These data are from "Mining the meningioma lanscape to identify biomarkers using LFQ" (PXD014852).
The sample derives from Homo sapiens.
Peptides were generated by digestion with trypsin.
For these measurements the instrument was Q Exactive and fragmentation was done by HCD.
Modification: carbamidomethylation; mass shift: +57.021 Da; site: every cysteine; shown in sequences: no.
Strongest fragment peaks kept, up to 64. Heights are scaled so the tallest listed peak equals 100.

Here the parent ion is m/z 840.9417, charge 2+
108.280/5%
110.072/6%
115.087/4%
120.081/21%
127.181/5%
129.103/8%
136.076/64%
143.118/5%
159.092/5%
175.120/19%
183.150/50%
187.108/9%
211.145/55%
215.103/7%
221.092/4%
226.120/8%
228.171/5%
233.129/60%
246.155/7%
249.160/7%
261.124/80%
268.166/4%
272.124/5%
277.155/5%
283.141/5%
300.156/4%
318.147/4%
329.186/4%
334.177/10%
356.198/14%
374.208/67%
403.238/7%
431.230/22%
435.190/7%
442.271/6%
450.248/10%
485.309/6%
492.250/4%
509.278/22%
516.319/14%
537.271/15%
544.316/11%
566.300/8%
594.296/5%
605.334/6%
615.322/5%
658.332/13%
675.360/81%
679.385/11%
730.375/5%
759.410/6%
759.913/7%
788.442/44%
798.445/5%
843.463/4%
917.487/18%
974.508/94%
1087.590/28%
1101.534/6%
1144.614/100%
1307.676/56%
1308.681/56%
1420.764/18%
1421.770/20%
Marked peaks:
120.081  imm(F)
136.076  imm(Y)
175.120  y1
183.150  PL-CO internal
211.145  PL internal
221.092  YG internal
226.120  PQ internal
233.129  a2
246.155  y2
249.160  LY-CO internal
261.124  b2
277.155  LY internal
283.141  PQG internal
300.156  LGE internal
334.177  LYG internal
356.198  b3-H2O
374.208  b3
431.230  PLYG internal
450.248  y4
509.278  a4
537.271  b4
544.316  PLYGL internal
566.300  a5
594.296  b5
658.332  y6-NH3
675.360  y6
759.410  y14++
759.913  y14++ isotope
788.442  y7
917.487  y8
974.508  y9
1087.590  y10
1144.614  y11
1307.676  y12
1308.681  y12 isotope
1420.764  y13
1421.770  y13 isotope
Putative peptide: YPLYGLGELPQGFAR
Confidence: 99%
Other possibilities: nothing close
Mods: none
Formula: C80H117N19O21
Calculated monoisotopic mass: 1679.8671 Da
Intensity explained: 87%
Measured neutral mass: 1679.869 Da
Peptide ends: one end was not made by the enzyme
Residues whose order the peaks leave open: P10-Q11, G12-F13